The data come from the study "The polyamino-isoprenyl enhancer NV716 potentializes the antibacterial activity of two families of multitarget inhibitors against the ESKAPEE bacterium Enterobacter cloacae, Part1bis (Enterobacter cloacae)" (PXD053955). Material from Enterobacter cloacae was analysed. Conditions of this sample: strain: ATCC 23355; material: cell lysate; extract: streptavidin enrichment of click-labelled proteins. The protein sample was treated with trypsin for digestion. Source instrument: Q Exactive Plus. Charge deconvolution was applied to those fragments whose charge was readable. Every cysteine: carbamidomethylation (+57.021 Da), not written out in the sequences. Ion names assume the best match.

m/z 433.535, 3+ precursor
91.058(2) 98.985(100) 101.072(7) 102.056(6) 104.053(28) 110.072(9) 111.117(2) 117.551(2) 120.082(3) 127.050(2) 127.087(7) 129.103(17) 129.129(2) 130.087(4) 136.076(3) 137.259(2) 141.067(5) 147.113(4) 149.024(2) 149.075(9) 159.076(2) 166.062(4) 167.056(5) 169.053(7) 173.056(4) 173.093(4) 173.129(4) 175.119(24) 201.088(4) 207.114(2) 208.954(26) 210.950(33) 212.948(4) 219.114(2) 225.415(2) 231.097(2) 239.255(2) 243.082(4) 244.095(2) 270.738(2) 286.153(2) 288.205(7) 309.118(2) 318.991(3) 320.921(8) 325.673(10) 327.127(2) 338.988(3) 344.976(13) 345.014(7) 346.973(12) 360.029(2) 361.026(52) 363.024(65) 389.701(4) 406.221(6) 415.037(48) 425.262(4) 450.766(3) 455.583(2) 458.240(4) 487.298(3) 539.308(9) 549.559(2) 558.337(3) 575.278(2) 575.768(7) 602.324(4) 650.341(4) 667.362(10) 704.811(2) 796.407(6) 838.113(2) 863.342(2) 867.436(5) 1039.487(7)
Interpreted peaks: 175.12 [y1], 288.21 [y2], 425.26 [y3], 539.31 [y4], 667.36 [y5], 796.41 [y6], 867.44 [y7], 1039.49 [y9], 650.34 [y5-NH3], 325.67 [y5-NH3(2+)], 389.70 [y6-H2O(2+)], 575.28 [y10-H2O(2+)], 575.77 [y10-NH3(2+)], 243.08 [b2-NH3], 244.10 [int(GDA)], 101.07 [imm Q], 102.06 [imm E], 104.05 [imm M], 110.07 [imm H]
First choice: MQGDAEQNHLR
Confidence: high, 99%
Molecular formula: C51H83N19O19S | Calculated monoisotopic mass: 1297.5833 Da | Intensity explained: 23% | Bonds covered: 8 of 10 | Source protein: Anaerobic glycerol-3-phosphate dehydrogenase subunit B (glpB, A0A7H8UI39) | Species: Enterobacter cloacae | Residues whose order the peaks leave open: M1-Q2, G3-D4